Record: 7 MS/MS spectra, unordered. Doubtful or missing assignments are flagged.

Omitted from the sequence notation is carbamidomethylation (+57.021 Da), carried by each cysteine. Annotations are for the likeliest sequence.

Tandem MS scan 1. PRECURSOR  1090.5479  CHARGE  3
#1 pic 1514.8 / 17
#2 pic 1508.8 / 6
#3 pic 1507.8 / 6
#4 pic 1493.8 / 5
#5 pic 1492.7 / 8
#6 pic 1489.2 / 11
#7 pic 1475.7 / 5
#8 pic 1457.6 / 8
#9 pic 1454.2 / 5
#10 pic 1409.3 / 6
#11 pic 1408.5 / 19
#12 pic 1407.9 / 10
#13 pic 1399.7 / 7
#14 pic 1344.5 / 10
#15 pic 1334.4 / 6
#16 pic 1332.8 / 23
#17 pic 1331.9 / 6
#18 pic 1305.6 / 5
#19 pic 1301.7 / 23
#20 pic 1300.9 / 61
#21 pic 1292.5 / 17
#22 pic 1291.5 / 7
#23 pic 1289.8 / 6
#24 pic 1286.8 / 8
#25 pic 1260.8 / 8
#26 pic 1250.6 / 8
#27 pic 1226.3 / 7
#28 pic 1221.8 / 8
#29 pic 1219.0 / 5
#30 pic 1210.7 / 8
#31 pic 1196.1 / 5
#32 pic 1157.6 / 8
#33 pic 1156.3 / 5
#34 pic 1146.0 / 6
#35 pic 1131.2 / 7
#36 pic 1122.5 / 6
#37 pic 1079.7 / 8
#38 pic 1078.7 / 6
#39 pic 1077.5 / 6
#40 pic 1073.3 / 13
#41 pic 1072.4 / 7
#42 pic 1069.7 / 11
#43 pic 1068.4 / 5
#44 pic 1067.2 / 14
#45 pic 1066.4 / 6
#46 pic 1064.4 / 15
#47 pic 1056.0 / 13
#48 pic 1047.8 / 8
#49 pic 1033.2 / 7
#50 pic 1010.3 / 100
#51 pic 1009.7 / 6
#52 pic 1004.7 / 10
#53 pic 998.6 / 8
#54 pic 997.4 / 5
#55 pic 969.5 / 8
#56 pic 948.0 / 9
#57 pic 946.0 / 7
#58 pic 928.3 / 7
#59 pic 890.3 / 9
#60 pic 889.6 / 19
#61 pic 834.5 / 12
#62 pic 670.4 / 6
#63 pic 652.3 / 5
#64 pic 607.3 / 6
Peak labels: y5 (607.3), y7 (834.5), y8 (997.4), y14^2+ (889.6), y15^2+ (946.0), y16^2+ (1010.3), y17^2+ (1067.2), y21^2+ (1300.9), y23^2+ (1407.9), y25^2+ (1507.8), b7 (670.4), b12 (1250.6), b17^2+ (948.0), b26^2+ (1489.2), b7-H2O (652.3)
First choice: GVVTVDVPLQELEINQCYQSYNIQNAFK, 90%
Modified residues: only the fixed ones
Calculated monoisotopic mass: 3268.6074 Da
Precursor error: +4.4 ppm
Cleavages seen: 12 of 27
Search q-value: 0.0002

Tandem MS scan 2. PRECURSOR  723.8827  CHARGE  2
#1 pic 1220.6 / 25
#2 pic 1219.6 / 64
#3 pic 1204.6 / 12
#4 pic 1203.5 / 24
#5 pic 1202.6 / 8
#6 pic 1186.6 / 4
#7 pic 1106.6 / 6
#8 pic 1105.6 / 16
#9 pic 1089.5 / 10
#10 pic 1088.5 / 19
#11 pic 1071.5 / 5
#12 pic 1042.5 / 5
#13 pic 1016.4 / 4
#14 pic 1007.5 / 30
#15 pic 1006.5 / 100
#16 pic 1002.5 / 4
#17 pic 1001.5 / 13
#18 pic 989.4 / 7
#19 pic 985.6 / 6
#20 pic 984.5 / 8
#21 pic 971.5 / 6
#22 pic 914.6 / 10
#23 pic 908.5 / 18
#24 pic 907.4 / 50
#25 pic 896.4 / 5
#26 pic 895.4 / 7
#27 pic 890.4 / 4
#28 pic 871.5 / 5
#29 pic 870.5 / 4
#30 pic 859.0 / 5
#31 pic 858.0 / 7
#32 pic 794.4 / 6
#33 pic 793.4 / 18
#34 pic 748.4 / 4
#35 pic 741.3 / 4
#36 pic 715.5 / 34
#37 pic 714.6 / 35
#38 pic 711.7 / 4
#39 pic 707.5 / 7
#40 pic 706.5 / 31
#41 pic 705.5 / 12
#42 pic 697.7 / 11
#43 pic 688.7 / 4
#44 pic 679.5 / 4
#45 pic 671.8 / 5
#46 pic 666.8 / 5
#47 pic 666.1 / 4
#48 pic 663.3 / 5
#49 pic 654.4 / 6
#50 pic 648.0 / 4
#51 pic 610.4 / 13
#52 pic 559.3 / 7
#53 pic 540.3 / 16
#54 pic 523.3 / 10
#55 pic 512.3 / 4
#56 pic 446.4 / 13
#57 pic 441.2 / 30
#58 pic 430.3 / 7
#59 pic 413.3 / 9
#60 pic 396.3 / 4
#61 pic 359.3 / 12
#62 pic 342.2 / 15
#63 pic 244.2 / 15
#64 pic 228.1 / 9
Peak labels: y2 (244.2), y3 (359.3), y4 (446.4), y5 (559.3), y6 (706.5), y7 (793.4), y8 (907.4), y9 (1006.5), y10 (1105.6), y11 (1219.6), y11^2+ (610.4), b2 (228.1), b3 (342.2), b4 (441.2), b5 (540.3), b6 (654.4), b7 (741.3), b9 (1001.5), b10 (1088.5), b11 (1203.5), y8-NH3 (890.4), y9-NH3 (989.4), y11-NH3 (1202.6), b5-NH3 (523.3), b8-H2O (870.5), b8-NH3 (871.5), b9-NH3 (984.5), b10-NH3 (1071.5), b11-NH3 (1186.6), a4 (413.3), a5 (512.3), p-H2O^2+ (714.6), y6 isotope (707.5), y7 isotope (794.4), y8 isotope (908.5), b9-NH3 isotope (985.6), b9 isotope (1002.5), y9 isotope (1007.5), b10 isotope (1089.5), y10 isotope (1106.6), b11 isotope (1204.6), y11 isotope (1220.6)
First choice: NINVVNSFLSDPK, 99%
Modified residues: none
Calculated monoisotopic mass: 1445.7514 Da
Precursor error: -0.4 ppm
Cleavages seen: 10 of 12
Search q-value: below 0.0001

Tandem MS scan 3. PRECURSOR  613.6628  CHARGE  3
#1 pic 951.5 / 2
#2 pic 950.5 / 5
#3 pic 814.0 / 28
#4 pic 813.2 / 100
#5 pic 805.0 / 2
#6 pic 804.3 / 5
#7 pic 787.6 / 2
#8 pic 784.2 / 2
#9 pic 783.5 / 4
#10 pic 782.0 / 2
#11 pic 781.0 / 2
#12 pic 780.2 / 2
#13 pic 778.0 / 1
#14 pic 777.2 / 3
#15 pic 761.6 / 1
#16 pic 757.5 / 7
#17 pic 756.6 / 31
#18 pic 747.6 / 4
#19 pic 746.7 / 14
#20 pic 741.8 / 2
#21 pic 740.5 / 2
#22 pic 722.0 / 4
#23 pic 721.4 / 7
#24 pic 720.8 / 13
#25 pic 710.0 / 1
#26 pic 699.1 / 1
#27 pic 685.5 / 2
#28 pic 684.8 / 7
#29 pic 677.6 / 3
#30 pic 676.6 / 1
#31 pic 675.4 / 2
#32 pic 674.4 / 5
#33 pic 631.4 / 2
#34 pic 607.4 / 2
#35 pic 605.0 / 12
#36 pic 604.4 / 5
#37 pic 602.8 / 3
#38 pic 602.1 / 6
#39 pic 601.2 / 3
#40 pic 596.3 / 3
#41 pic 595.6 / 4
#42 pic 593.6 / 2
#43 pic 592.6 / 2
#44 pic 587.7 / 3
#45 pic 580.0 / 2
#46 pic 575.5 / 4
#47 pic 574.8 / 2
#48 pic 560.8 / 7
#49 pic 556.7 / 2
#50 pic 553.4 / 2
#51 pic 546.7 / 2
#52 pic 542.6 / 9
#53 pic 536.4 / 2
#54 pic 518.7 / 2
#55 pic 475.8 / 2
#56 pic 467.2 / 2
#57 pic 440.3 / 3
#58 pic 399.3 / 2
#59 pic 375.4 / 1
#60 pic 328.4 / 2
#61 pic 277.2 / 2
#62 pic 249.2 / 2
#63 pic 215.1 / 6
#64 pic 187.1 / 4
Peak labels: y11^2+ (677.6), y12^2+ (720.8), y13^2+ (756.6), y14^2+ (813.2), b2 (215.1), b3 (328.4), a2 (187.1), y14^3+ or b10^2+ (542.6)
First choice: TLLASNDQQLFNPIHK, 90%
Modified residues: none
Calculated monoisotopic mass: 1837.9686 Da
Precursor error: -1.1 ppm
Cleavages seen: 4 of 15
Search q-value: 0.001

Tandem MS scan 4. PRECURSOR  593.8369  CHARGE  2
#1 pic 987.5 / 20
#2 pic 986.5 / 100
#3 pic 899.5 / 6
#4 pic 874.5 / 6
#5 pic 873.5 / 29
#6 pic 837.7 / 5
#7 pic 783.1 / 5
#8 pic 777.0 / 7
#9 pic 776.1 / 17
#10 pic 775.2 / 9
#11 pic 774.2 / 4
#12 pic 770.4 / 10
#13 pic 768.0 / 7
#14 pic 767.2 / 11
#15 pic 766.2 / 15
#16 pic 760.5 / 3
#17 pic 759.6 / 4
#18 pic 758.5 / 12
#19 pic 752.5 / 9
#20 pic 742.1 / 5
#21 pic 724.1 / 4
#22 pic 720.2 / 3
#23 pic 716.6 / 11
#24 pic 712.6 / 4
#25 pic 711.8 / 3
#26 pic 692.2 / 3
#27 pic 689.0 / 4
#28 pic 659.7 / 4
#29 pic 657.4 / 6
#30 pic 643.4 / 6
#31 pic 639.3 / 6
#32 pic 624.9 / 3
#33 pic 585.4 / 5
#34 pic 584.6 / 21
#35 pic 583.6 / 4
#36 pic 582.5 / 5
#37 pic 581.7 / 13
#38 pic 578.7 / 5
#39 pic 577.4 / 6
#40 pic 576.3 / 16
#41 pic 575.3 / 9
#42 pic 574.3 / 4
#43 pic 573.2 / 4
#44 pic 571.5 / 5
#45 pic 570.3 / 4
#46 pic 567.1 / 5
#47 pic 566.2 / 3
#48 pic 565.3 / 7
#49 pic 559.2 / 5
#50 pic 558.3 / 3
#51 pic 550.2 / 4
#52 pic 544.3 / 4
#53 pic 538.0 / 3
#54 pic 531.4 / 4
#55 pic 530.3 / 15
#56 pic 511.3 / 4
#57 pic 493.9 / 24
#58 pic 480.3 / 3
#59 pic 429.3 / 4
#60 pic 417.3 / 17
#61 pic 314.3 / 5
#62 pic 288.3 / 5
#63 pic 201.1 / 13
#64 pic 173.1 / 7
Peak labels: y2 (288.3), y3 (417.3), y4 (530.3), y5 (643.4), y6 (758.5), y7 (873.5), y8 (986.5), y8^2+ (493.9), b2 (201.1), b3 (314.3), b4 (429.3), b5 (544.3), b6 (657.4), b7 (770.4), b8 (899.5), b6-H2O (639.3), b7-H2O (752.5), a2 (173.1), y4 isotope (531.4), y6 isotope (759.6), y7 isotope (874.5), y8 isotope (987.5)
First choice: TVIDDLLELR, 99%
Modified residues: none
Calculated monoisotopic mass: 1185.6605 Da
Precursor error: -1.1 ppm
Cleavages seen: 7 of 9
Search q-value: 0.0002

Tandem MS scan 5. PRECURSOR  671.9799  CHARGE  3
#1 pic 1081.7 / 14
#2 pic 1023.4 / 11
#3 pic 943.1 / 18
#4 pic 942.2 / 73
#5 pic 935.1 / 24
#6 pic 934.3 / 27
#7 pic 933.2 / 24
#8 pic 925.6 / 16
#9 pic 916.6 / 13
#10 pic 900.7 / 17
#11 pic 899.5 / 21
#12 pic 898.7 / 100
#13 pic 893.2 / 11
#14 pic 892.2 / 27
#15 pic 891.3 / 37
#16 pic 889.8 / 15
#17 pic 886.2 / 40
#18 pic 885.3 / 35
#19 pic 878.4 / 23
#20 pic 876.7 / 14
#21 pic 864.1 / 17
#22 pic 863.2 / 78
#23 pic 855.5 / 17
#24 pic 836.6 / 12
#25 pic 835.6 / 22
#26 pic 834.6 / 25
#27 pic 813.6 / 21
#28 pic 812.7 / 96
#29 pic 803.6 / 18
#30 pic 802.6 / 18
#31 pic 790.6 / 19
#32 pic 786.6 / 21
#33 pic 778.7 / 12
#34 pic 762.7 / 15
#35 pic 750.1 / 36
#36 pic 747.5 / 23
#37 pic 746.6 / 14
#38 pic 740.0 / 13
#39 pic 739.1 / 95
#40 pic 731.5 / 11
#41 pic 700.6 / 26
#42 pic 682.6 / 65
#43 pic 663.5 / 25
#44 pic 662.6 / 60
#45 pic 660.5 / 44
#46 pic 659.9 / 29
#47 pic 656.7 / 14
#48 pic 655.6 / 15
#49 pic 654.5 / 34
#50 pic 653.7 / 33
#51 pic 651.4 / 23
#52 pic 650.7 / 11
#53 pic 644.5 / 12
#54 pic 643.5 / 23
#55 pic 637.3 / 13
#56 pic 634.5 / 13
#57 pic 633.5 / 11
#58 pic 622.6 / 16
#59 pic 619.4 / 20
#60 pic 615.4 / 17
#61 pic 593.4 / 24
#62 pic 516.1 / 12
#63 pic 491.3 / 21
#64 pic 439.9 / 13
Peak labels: y5 (491.3), y6 (619.4), y7 (747.5), y8 (878.4), y11^2+ (643.5), y12^2+ (700.6), y13^2+ (750.1), y16^2+ (885.3), b5 (516.1), b6 (615.4), b9 (1023.4), b13^2+ (762.7), b15^2+ (855.5), b16^2+ (891.3), b11^2+ or y11-H2O^2+ (634.5)
First choice: DETGIVNYMIMQQGEASK, 90%
Modified residues: none
Calculated monoisotopic mass: 2012.9183 Da
Precursor error: -0.2 ppm
Cleavages seen: 11 of 17
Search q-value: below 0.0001

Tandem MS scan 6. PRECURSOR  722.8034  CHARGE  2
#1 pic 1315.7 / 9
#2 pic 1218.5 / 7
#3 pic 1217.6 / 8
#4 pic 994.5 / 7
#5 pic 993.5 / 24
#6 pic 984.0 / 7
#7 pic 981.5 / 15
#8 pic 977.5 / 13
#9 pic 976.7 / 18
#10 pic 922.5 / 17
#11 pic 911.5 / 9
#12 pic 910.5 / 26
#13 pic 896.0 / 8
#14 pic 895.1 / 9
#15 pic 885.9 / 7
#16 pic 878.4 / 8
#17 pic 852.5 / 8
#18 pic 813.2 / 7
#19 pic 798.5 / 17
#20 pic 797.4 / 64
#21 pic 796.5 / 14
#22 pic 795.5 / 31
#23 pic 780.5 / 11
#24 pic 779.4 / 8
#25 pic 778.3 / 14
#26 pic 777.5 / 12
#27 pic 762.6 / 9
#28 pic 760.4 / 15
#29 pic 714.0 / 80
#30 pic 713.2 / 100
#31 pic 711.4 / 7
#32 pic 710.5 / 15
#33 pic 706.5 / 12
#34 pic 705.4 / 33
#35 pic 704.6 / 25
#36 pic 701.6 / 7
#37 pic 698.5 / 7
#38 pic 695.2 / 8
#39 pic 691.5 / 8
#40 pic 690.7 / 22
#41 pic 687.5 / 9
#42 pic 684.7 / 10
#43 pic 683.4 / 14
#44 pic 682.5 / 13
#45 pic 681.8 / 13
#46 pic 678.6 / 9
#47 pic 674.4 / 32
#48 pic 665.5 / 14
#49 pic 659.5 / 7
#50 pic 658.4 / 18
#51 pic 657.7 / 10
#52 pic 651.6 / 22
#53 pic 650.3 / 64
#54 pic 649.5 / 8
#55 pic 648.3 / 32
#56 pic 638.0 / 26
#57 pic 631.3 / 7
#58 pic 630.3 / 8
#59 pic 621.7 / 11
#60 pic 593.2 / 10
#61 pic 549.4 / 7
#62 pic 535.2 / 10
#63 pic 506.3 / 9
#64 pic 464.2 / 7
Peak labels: y4 (506.3), y5 (593.2), y6 (650.3), y7 (797.4), y8 (910.5), y9 (981.5), y12^2+ (665.5), b4 (464.2), b5 (535.2), b6 (648.3), b7 (795.5), b8 (852.5), b6-H2O (630.3), b7-NH3 (778.3), b9-NH3 (922.5), b6 isotope (649.5), b7 isotope (796.5), y7 isotope (798.5), y8 isotope (911.5)
First choice: DSNM[+15.9949]ALFGSDTDR, 99%
Modified residues: oxidation on M4
Calculated monoisotopic mass: 1443.5936 Da
Precursor error: -1.0 ppm
Cleavages seen: 7 of 12
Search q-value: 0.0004

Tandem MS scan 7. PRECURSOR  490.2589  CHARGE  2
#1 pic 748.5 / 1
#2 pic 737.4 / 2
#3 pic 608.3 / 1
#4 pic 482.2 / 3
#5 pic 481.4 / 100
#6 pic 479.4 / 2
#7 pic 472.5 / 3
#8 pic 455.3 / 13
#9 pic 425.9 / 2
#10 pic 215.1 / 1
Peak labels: p-H2O^2+ (481.4)
First choice: FLESLDQK, 60%

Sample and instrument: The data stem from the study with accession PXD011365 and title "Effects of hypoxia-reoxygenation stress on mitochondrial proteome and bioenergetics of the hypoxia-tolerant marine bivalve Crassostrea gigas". Organism(s): Magallana gigas. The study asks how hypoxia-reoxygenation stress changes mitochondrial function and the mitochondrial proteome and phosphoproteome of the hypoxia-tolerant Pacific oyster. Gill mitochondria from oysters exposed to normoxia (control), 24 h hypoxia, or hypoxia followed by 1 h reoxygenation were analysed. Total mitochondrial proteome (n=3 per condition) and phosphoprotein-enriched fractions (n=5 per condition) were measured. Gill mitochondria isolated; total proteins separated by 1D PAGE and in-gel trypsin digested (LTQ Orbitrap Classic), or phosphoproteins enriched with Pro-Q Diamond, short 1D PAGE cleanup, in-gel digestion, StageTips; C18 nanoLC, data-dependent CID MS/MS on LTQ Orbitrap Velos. Proteolysis: trypsin. Fragments were measured at unit resolution, so match them within 0.5 m/z.